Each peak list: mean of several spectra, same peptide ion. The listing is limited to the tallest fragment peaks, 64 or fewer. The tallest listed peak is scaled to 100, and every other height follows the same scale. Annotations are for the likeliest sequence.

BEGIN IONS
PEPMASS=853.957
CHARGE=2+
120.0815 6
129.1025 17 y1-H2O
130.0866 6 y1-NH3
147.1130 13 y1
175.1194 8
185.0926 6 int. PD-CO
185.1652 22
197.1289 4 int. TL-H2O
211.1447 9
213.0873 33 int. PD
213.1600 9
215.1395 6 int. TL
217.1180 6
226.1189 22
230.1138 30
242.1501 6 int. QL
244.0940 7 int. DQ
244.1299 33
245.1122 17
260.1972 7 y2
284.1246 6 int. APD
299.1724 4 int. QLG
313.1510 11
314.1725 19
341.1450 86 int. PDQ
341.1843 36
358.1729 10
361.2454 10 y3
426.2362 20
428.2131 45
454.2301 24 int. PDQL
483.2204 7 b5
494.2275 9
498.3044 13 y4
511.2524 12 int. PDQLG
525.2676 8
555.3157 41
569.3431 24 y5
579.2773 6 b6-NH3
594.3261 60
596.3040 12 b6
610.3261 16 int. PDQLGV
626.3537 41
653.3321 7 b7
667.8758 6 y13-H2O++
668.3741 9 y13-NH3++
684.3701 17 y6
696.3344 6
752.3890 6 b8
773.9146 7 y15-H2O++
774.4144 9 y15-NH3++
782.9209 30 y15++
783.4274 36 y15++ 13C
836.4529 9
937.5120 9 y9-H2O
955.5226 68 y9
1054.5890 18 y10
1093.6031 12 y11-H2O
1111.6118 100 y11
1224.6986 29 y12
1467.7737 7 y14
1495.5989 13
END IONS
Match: AAPDQLGVTAVDAHTLK
Assignment confidence: 0.99
Also possible: -
Modified residues: none
Calculated monoisotopic mass: 1705.8999 Da
Order not shown by the fragments: D4-Q5, T9-V11

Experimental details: This sample is of Escherichia coli origin. The experiment used HCD for fragmentation.